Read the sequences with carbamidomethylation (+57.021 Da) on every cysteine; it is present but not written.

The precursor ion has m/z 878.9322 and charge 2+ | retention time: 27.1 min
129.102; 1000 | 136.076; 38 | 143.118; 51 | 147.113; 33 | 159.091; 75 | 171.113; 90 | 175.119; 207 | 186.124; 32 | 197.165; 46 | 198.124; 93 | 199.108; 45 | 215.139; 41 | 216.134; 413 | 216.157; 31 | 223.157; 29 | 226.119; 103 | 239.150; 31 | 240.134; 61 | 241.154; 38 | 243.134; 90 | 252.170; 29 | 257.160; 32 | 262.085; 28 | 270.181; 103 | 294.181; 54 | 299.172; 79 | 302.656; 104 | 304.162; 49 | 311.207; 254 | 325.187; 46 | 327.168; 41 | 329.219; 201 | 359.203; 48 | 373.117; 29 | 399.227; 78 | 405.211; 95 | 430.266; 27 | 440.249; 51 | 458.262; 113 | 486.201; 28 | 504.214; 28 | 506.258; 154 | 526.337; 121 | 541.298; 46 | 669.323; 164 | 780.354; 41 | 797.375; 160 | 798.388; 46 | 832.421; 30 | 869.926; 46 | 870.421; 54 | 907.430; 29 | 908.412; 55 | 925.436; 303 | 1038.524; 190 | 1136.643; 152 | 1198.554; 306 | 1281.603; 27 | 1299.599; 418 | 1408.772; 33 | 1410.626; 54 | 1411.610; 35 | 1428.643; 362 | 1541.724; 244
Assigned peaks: y1 +R (175.119) | y2 +E (304.162) | y3 +T (405.211) | y4 +T (506.258) | y5 +Y (669.323) | y6 +Q (797.375) | y7 +Q (925.436) | y8 +L (1038.524) | y9 +C (1198.554) | y10 +T (1299.599) | y11 +E (1428.643) | y12 +L (1541.724) | b2 +SK (216.134) | b3 +L (329.219) | b4 +E (458.262) | b7 +TCL (832.421) | y6-NH3 (780.354) | y7-H2O (907.430) | y7-NH3 (908.412) | y11-H2O (1410.626) | y11-NH3 (1411.610) | b2-H2O (198.124) | b2-NH3 (199.108) | b3-H2O (311.207) | b4-H2O (440.249) | b5-H2O (541.298) | a4 (430.266) | prec-H2O^2 (869.926) | prec-NH3^2 (870.421) | int(LE-CO) (215.139) | int(LE) (243.134) | int(TC) (262.085) | int(LETC) (504.214) | Imm-Y (136.076)
Best hit: SKLETCLQQYTTER, 99%
Calculated monoisotopic mass: 1755.8461 Da; Mass error: +2.1 ppm; Share of listed intensity explained: 63%; Cleavages seen: 12 of 13; Species: Echinococcus multilocularis; Observed mass: 1755.850 Da

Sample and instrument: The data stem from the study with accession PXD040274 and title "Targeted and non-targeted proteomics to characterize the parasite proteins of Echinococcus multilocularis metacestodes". Species: Echinococcus multilocularis. Vesicle tissue lysed in 8 M urea, reduced, alkylated, short SDS-PAGE, lane cut into five slices, in-gel trypsin digestion; nanoLC C18 40-min gradient on Q Exactive, data-dependent top-10 label-free acquisition. Sample details: material: metacestode vesicle tissue; method: nanoLC C18, Q Exactive, data-dependent label-free. Enzymatic digestion was performed using trypsin. Peptide fragmentation: HCD.